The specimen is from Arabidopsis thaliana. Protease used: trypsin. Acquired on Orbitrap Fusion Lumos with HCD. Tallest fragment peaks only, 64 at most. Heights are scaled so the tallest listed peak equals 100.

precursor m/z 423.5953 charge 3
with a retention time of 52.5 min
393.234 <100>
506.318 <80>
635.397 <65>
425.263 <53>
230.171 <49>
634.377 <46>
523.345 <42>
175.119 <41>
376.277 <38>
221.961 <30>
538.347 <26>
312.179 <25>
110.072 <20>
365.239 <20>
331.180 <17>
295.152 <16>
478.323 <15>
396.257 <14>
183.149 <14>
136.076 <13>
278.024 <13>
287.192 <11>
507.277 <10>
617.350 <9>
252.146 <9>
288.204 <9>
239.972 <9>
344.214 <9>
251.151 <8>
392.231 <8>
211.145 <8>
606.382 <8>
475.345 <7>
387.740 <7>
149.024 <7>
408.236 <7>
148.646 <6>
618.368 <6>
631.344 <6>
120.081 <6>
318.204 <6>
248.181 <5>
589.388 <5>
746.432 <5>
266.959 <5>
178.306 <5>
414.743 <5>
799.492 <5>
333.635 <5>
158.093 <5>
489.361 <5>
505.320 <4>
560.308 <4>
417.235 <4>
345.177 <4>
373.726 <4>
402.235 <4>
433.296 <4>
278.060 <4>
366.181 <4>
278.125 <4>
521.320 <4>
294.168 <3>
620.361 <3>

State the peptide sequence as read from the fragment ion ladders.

Precursor m/z = 423.5953, charge = 3+, neutral mass = 1267.764 Da.

y series | from C-terminus | start H2O + H+ (19.018):
y1 175.119: +156.101 = R
y2 312.179: +137.060 = H
y3 425.263: +113.084 = L/I
y4 538.347: +113.084 = L/I
y5 635.397: +97.050 = P
Subtract the last y ion from the whole peptide (MH+): 633.37 = a gap of unknown composition

b ladder, starting at 1.007 for a proton, read from the N-terminus:
b1 393.234: +392.227 = Y with the terminal +229.16
b2 506.318: +113.084 = L/I
b3 634.377: +128.059 = Q

It matches [TMT6plex]-YLQPLIHR, which is 1267.760 Da by calculation. The masses do not tell L from I, so that choice is not read from the ladders.

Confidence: very high, 99%
Fragment matches: y1 175.12; y2 312.18; y3 425.26; y4 538.35; y5 635.40; y5++ 318.20; b1 393.23; b2 506.32; b3 634.38; y1-NH3 158.09; y2-H2O 294.17; y2-NH3 295.15; y3-NH3 408.24; y4-NH3 521.32; y5-NH3 618.37; y6-NH3 746.43; b3-NH3 617.35; a1 365.24; a2 478.32; a3 606.38; internal PL-CO 183.15; internal PL 211.15; internal IH 251.15; Imm-H 110.07; Imm-Y 136.08; tag ion 230.17